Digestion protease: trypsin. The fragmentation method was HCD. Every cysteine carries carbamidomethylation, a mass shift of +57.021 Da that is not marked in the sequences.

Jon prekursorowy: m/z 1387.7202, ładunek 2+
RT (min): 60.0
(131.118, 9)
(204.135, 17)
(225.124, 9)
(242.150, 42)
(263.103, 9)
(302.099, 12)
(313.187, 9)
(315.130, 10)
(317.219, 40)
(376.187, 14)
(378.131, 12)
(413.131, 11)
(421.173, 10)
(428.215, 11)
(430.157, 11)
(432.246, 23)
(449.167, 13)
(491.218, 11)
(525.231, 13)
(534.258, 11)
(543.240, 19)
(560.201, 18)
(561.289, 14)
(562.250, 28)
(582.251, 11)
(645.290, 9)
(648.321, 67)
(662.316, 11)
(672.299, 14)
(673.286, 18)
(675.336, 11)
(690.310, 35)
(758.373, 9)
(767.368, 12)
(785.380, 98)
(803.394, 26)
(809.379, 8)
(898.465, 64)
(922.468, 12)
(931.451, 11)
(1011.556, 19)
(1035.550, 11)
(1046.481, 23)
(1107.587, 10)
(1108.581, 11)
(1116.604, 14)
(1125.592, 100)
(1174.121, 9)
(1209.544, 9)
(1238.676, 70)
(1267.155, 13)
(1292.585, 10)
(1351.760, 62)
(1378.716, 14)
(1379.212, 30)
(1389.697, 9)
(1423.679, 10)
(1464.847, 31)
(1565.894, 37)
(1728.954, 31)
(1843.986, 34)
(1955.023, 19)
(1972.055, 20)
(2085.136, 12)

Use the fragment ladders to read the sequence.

The precursor at m/z 1387.7202, charge 2+, has a neutral mass of 2773.426 Da.

y series from the C-terminal end, starting value H2O + H+ (19.018):
y2 204.135: +185.117 = a gap that may be G + K (this step gives no order)
y3 317.219: +113.084 = L/I
y4 432.246: +115.027 = D
y5 561.289: +129.043 = E
y6 648.321: +87.032 = S
y7 785.380: +137.059 = H
y8 898.465: +113.085 = L/I
y9 1011.556: +113.091 = L/I
y10 1125.592: +114.036 = N
y11 1238.676: +113.084 = L/I
y12 1351.760: +113.084 = L/I
y13 1464.847: +113.087 = L/I
y14 1565.894: +101.047 = T
y15 1728.954: +163.060 = Y
y16 1843.986: +115.032 = D
y17 1972.055: +128.069 = Q
y18 2085.136: +113.081 = L/I
Gap between the last y ion and the whole peptide (MH+): 689.30 = a gap that this step does not resolve

b series | from N-terminus | start H+ (1.007):
b2 242.150: +241.143 = a gap that may be L/I + Q (this step gives no order)
b3 313.187: +71.037 = A
b4 428.215: +115.028 = D
b5 543.240: +115.025 = D
b6 690.310: +147.070 = F
b7 803.394: +113.084 = L/I
b8 931.451: +128.057 = Q
b9 1046.481: +115.030 = D
b10 1209.544: +163.063 = Y
b12 1423.679: +214.135 = a gap that may be L/I + T (this step gives no order)

Combined: {241.143}ADDFLQDYTLLLNLLHSEDL{185.117}. These steps give only the mass of each gap. Any L could be I.

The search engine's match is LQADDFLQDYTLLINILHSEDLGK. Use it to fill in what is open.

Gap 241.143 -> LQ (241.143)
Gap 185.117 -> GK (185.116)
Its calculated mass is 2773.417 Da, and the precursor gives 2773.426.

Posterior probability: 99%
Annotation: 204.135 [y_2]; 225.124 [b_2-NH3]; 242.150 [b_2]; 263.103 [int. DF]; 302.099 [int. ADD]; 313.187 [b_3]; 315.130 [int. QAD]; 317.219 [y_3]; 376.187 [int. DFL]; 378.131 [int. DDF]; 428.215 [b_4]; 430.157 [int. QADD]; 432.246 [y_4]; 449.167 [int. ADDF]; 491.218 [int. DDFL]; 525.231 [b_5-H2O]; 543.240 [b_5]; 561.289 [y_5]; 648.321 [y_6]; 662.316 [a_6]; 672.299 [b_6-H2O]; 673.286 [b_6-NH3]; 690.310 [b_6]; 767.368 [y_7-H2O]; 785.380 [y_7]; 803.394 [b_7]; 898.465 [y_8]; 931.451 [b_8]; 1011.556 [y_9]; 1046.481 [b_9]; 1107.587 [b_19²⁺]; 1116.604 [y_19²⁺]; 1125.592 [y_10]; 1174.121 [y_20²⁺]; 1209.544 [b_10]; 1238.676 [y_11]; 1267.155 [y_22²⁺]; 1292.585 [b_11-H2O]; 1351.760 [y_12]; 1378.716 [precursor-H2O²⁺]; 1379.212 [precursor-NH3²⁺]; 1423.679 [b_12]; 1464.847 [y_13]; 1565.894 [y_14]; 1728.954 [y_15]; 1843.986 [y_16]; 1955.023 [y_17-NH3]; 1972.055 [y_17]; 2085.136 [y_18]